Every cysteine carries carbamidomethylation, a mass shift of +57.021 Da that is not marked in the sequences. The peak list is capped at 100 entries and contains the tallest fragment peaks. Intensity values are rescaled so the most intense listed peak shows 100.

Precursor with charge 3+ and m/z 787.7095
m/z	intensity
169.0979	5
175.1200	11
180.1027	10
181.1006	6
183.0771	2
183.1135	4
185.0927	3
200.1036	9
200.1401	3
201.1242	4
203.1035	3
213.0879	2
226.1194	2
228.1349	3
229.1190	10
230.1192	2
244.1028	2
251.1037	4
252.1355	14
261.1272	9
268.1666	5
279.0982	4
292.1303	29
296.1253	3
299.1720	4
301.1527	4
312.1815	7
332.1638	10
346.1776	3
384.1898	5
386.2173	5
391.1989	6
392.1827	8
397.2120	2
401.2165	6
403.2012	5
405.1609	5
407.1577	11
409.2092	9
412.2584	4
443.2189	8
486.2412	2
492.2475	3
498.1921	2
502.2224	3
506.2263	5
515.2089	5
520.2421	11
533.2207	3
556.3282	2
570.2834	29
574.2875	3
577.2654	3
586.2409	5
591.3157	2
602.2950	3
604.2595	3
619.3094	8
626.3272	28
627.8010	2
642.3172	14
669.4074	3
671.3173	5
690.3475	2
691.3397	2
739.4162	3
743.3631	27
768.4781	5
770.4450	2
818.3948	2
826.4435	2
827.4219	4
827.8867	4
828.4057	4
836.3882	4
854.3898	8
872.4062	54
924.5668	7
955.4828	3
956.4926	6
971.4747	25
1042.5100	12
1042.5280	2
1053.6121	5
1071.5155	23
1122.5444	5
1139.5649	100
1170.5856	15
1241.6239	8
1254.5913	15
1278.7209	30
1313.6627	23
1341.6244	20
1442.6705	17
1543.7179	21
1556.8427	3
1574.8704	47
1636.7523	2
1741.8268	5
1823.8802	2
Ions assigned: 169.0979 [internal PA], 175.1200 [y1], 185.0927 [internal DP-CO], 200.1036 [internal AQ], 200.1401 [internal QV-CO], 201.1242 [a2], 203.1035 [internal TT], 213.0879 [internal DP], 228.1349 [internal QV], 229.1190 [b2], 251.1037 [internal DY-CO], 268.1666 [internal PAV], 279.0982 [internal DY], 292.1303 [internal YQ], 299.1720 [internal QVA], 301.1527 [internal AQT], 312.1815 [y2], 391.1989 [internal YQV], 392.1827 [b3], 397.2120 [internal PAVE], 405.1609 [internal TTSD], 407.1577 [internal DYQ], 443.2189 [y3], 486.2412 [y8²⁺], 492.2475 [a4], 506.2263 [internal DYQV], 520.2421 [b4], 570.2834 [y10²⁺], 591.3157 [a5], 619.3094 [b5], 627.8010 [y11²⁺], 642.3172 [y5], 671.3173 [y12²⁺], 690.3475 [b6], 743.3631 [y6], 827.8867 [y15-NH3²⁺], 836.3882 [y15²⁺], 854.3898 [y7-H2O], 872.4062 [y7], 971.4747 [y8], 1042.5100 [y9], 1122.5444 [y10-NH3], 1139.5649 [y10], 1254.5913 [y11], 1341.6244 [y12], 1442.6705 [y13], 1543.7179 [y14], 1823.8802 [y17-H2O]
Peptide: LDYQVAQTTSDPAVETAQMHR 99%
Mods: none; Mass error: -0.0 ppm; Share of listed intensity explained: 60%; Bonds covered: 18 of 20; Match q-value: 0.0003; Protein: NB-ARC domain protein (SRIMR7_12925, A0ABY3YYC4)

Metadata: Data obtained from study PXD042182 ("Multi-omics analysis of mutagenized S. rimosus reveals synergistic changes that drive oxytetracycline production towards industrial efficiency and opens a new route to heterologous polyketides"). The biological material was derived from Streptomyces rimosus subsp. rimosus. Sample conditions: material: cells. The enzyme used for digestion was trypsin. Instrument | Q Exactive HF. Peaks come from MaxQuant's processed lists, in which most multiply charged fragments are given as 1+.